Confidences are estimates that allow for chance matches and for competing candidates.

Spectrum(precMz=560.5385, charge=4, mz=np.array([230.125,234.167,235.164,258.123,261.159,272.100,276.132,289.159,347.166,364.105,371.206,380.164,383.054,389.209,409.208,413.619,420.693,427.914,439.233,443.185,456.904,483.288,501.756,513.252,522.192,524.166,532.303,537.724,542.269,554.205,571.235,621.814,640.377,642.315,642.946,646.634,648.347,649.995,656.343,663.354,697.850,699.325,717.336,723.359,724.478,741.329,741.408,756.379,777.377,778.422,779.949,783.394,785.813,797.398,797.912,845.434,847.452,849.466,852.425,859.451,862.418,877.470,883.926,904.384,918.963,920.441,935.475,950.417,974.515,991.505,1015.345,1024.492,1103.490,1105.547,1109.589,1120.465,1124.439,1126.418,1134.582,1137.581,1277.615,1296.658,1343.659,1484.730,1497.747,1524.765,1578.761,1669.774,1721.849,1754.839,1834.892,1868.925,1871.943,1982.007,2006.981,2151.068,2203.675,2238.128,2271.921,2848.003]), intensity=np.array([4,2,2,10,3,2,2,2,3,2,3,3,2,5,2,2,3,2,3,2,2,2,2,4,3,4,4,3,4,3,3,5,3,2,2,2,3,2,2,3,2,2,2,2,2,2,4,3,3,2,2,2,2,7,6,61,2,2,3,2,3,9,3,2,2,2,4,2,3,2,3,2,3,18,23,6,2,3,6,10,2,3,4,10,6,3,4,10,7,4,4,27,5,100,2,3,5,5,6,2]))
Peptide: AWLFQHLTHPYPSEEQKK, probability 99%
Theoretical neutral mass: 2238.1222 Da | Precursor error: +1.2 ppm | Intensity explained: 51% | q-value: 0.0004
Fragment annotation: {"y4": 532.303, "y7": 845.434, "y9": 1105.547, "y10++": 621.814, "y11": 1343.659, "y13++": 797.398, "y14": 1721.849, "y15": 1868.925, "y16": 1982.007, "y16++": 991.505, "y17+++": 723.359, "b2": 258.123, "b3": 371.206, "b6": 783.394, "b9": 1134.582, "b11++": 697.850, "b13": 1578.761, "y14-H2O++": 852.425, "y17-NH3": 2151.068, "a2": 230.125, "int LF": 261.159, "int FQ": 276.132, "int PSEEQ": 571.235, "int PSEEQK": 699.325}

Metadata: The specimen is from Mus musculus. Digestion of the proteins employed trypsin. Acquired on timsTOF Pro 2. The peak lists were processed by MaxQuant, which moves fragments of known charge to their 1+ m/z.